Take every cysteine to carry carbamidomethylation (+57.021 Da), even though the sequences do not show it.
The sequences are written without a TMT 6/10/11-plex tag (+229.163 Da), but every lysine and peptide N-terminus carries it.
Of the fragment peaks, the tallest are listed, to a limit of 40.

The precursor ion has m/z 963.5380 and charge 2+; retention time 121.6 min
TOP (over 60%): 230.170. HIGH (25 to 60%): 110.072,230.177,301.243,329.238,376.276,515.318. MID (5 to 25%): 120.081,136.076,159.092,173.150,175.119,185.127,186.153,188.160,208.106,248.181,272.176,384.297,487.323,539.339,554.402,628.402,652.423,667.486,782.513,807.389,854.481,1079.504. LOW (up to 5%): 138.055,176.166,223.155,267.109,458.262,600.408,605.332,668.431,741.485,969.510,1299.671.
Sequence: VWILTDDSDIYK [very high]
Modified residues: only the fixed ones; Chemical formula: C84[13C]8H142N16[15N]2O26; Monoisotopic mass: 1925.0552 Da; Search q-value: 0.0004; From protein: WD repeat-containing protein 75 (WDR75, Q8IWA0); Protein positions: 472-483; Species: Homo sapiens; Order not fixed by the main ion series: T5-D6, S8-D9
Peak identities:
- imm. Y, 136.076
- imm. W, 159.092
- whole tag, 230.170
- a(1)+, 301.243
- b(1)+, 329.238
- y(1)+, 376.276
- a(2)+, 487.323
- b(2)+, 515.318
- y(2)+, 539.339
- a(3)+, 600.408
- b(3)+, 628.402
- y(3)+, 652.423
- b(4)+, 741.485
- y(5)+, 854.481
- y(6)+, 969.510

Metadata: The material is from Homo sapiens. Protein digestion was performed with trypsin. Spectra were acquired by HCD fragmentation; the instrument was Q Exactive HF.